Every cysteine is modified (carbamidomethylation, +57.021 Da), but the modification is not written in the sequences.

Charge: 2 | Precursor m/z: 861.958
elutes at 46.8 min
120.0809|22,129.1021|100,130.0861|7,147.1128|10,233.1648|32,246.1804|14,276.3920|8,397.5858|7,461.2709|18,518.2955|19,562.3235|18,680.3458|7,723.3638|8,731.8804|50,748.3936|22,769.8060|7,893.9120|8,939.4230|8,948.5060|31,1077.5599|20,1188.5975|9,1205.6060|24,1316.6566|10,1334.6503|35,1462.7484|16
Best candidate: FLKEQESLWTNTVK
Confidence: very high
Modified residues: none | Formula: C79H123N19O24 | Monoisotopic mass: 1721.8988 Da | Protein match: D-lactate dehydratase (ASPBRDRAFT_55425, A0A1L9UKH0) | Observed mass: 1721.901 Da | Stretches of unproven order: F1-L2, S7-L8, N11-T12
Fragment ions:
120.0809|22 [imm(F)],129.1021|100 [y1-H2O],130.0861|7 [y1-NH3],147.1128|10 [y1],233.1648|32 [a2],246.1804|14 [y2],276.3920|8 [?],397.5858|7 [?],461.2709|18 [y4],518.2955|19 [b4],562.3235|18 [y5],680.3458|7 [?],723.3638|8 [y12-NH3++],731.8804|50 [y12++],748.3936|22 [y6],769.8060|7 [?],893.9120|8 [?],939.4230|8 [?],948.5060|31 [y8],1077.5599|20 [y9],1188.5975|9 [y10-NH3],1205.6060|24 [y10],1316.6566|10 [y11-H2O],1334.6503|35 [y11],1462.7484|16 [y12]

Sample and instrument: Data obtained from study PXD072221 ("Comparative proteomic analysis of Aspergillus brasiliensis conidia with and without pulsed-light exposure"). The sample was prepared from Aspergillus brasiliensis CBS 101740. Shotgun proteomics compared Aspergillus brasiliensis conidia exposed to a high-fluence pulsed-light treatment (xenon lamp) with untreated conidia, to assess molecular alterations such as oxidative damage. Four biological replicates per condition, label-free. Sample conditions: strain: CBS 101740; material: conidia; treatment: pulsed light; dose: 1.24 J/cm2. Protein digestion was performed with trypsin. MS/MS acquired on Q Exactive HF.